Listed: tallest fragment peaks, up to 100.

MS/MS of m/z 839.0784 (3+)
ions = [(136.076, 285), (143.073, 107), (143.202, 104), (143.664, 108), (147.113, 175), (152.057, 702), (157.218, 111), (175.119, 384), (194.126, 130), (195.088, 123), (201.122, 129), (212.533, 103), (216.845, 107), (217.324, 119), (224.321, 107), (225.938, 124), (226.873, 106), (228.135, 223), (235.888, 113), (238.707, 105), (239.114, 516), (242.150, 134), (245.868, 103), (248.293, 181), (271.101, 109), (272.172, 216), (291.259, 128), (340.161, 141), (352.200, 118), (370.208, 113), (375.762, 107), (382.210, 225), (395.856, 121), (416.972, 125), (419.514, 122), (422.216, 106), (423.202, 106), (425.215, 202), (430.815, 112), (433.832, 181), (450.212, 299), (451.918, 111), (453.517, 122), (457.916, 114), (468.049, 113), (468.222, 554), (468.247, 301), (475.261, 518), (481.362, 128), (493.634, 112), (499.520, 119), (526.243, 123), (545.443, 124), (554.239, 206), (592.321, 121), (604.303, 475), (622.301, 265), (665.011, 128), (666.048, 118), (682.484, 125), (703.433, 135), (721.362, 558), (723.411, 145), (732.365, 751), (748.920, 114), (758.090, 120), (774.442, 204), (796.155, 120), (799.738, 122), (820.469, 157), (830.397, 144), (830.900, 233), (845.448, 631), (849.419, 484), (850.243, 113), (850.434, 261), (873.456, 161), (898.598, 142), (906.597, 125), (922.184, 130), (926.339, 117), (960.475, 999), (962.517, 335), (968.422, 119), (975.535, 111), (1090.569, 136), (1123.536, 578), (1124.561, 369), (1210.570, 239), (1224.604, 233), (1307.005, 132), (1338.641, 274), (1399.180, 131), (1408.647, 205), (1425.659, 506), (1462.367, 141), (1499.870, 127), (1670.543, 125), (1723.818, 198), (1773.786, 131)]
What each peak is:
mz,ion
175.119,y1 +R
475.261,y4 +SNV
604.303,y5 +E
732.365,y6 +Q
845.448,y7 +L
960.475,y8 +D
1123.536,y9 +Y
1224.604,y10 +T
1338.641,y11 +N
1425.659,y12 +S
239.114,b2 +TH
340.161,b3 +T
468.222,b4 +Q
622.301,b6 +PG
721.362,b7 +V
849.419,b8 +Q
425.215,b8++
962.517,b9 +L
1090.569,b10 +Q
1408.647,y12-NH3
450.212,b4-H2O
228.135,VQ internal
242.150,QL internal
370.208,QLQ internal
382.210,QPGV internal
136.076,Y immonium
Candidates: {"THTQPGVQLQSNTYDLQESNVR": 0.99}
Mods: none
Chemical formula: C105H167N33O39
Calculated mass: 2514.2099 Da
Intensity explained: 48%
Protein: Septin-6 (SEPTIN6, Q14141)
Species: Homo sapiens
Observed mass: 2514.213 Da
Order not fixed by the main ion series: T1-H2, P5-G6, S19-V21

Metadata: The sample was obtained from Homo sapiens. Conditions of this sample: clinical group: histologically normal; time: adult; material: monocytes; extract: basic reversed-phase peptide fractionation; method: basic reversed-phase fractionation, LTQ Orbitrap Elite; fraction: 18. MS/MS fragmentation: HCD.